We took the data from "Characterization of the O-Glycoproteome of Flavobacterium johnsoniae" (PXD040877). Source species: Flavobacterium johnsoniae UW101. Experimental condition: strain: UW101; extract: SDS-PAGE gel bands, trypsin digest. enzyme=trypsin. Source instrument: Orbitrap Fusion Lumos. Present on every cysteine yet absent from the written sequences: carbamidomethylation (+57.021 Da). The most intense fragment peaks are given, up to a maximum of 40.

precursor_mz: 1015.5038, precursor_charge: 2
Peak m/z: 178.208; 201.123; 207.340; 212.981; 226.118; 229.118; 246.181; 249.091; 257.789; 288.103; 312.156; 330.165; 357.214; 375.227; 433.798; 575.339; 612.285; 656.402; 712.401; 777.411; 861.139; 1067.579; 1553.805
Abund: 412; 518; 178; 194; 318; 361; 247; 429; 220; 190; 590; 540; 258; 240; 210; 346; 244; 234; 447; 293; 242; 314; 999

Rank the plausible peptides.
DITM[+15.9949]PQNFNQIHSIEVK [secure]

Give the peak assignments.
246.181: y2, 375.227: y3, 575.339: y5, 712.401: y6, 1067.579: y9, 1553.805: y13, 777.411: y13^2, 229.118: b2, 330.165: b3, 357.214: y3-18, 312.156: b3-18, 201.123: a2, 226.118: PQ internal, 249.091: TM[+15.9949] internal

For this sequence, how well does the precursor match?
Theoretical m/z 1015.5042; mass error -0.4 ppm.

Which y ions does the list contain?
y2, y3, y5, y6, y9 and y13.

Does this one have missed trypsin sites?
None present.